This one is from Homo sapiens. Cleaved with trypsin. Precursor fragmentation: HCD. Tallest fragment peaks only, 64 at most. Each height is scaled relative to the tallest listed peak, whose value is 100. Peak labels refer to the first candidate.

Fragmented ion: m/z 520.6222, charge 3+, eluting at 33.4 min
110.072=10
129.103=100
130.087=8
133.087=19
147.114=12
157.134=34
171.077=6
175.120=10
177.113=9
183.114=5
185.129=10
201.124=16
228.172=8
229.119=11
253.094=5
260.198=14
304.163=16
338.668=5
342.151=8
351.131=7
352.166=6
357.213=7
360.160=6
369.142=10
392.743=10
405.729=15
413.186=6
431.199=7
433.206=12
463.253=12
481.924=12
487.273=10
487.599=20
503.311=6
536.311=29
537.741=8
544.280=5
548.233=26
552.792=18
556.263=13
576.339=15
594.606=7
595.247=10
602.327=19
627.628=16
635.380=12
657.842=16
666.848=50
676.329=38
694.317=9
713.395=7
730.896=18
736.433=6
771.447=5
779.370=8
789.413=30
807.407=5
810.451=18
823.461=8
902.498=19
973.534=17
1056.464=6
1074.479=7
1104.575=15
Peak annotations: 175.120: y1 +R; 304.163: y2 +E; 433.206: y3 +E; 548.233: y4 +D; 676.329: y5 +K; 338.668: y5++; 789.413: y6 +L; 902.498: y7 +L; 973.534: y8 +A; 487.273: y8++; 1104.575: y9 +M; 552.792: y9++; 602.327: y10++ +V; 666.848: y11++ +Q[Deamidated]; 730.896: y12++ +K; 487.599: y12+++; 228.172: b2 +VK; 357.213: b3 +Q[Deamidated]; 771.447: b7; 544.280: y9-NH3++; 657.842: y11-H2O++; 360.160: int. Q[Deamidated]VM; 431.199: int. Q[Deamidated]VMA
Match: VKQ[Deamidated]VMALLKDEER (confidence 99%)
PTMs: deamidation on Q3
Molecular formula: C67H118N18O22S
Calculated mass: 1558.8389 Da
Taxon: Homo sapiens
Observed mass: 1558.845 Da
Residues the ladder does not order: none